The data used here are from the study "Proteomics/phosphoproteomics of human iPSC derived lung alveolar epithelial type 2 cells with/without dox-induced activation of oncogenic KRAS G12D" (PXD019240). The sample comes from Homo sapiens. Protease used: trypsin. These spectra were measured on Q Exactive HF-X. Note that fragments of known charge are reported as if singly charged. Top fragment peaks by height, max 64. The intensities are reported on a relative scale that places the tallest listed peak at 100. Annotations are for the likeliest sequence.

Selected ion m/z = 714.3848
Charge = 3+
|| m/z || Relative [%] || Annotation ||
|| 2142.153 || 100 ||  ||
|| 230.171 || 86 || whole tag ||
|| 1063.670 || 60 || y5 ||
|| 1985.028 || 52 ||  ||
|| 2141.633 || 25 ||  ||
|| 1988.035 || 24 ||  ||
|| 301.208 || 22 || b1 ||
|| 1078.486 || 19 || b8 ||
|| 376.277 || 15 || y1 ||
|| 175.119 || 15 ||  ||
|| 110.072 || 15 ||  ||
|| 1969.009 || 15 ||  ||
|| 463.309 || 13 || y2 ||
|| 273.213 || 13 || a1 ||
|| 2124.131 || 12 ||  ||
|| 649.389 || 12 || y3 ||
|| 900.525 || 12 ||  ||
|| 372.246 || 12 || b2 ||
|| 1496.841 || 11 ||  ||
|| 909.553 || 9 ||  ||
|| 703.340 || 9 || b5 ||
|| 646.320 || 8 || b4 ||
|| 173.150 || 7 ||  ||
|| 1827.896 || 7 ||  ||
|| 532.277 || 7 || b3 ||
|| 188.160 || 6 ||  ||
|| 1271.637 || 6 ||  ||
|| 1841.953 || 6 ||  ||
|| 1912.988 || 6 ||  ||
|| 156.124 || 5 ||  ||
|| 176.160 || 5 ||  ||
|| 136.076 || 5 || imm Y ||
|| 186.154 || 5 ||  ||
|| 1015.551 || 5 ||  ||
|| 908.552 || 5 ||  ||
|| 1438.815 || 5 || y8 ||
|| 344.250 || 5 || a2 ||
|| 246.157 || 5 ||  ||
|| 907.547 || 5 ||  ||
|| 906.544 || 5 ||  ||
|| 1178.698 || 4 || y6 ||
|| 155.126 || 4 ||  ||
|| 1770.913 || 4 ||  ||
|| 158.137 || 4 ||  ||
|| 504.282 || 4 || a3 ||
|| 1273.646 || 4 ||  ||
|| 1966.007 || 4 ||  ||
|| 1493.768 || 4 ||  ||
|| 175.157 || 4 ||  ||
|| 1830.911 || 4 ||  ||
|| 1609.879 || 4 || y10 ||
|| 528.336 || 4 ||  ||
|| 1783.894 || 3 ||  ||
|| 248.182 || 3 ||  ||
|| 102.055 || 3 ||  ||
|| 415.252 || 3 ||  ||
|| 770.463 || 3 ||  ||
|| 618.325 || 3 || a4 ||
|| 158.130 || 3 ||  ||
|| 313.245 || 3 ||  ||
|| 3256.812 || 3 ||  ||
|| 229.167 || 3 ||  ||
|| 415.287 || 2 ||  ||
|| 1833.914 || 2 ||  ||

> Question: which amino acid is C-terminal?
Lysine, K.

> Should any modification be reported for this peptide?
Yes, specifically a TMT 6/10/11-plex tag on the N-terminus, carbamidomethylation on C3, a TMT 6/10/11-plex tag on K10 and a TMT 6/10/11-plex tag on K13.

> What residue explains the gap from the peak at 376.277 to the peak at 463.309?
The distance between the peaks is 87.032, which fits the residue mass of serine (S), 87.032.

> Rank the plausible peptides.
(+229.16)-AAC(+57.02)NGPYDGK(+229.16)WSK(+229.16)
Chance of being right: 99%

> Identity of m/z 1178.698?
You are looking at y6 at m/z 1178.698, which corresponds to the last 6 residues (DGKWSK), charge 1+.

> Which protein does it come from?
Isoform 2 of Glyoxalase domain-containing protein 4 (GLOD4, Q9HC38-2), residues 43 to 55 (other genes whose proteins hold it: 1).

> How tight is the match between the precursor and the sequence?
The calculated value is m/z 714.3854, and the resulting error is -0.9 ppm.

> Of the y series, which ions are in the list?
y1, y2, y3, y5, y6, y8 and y10.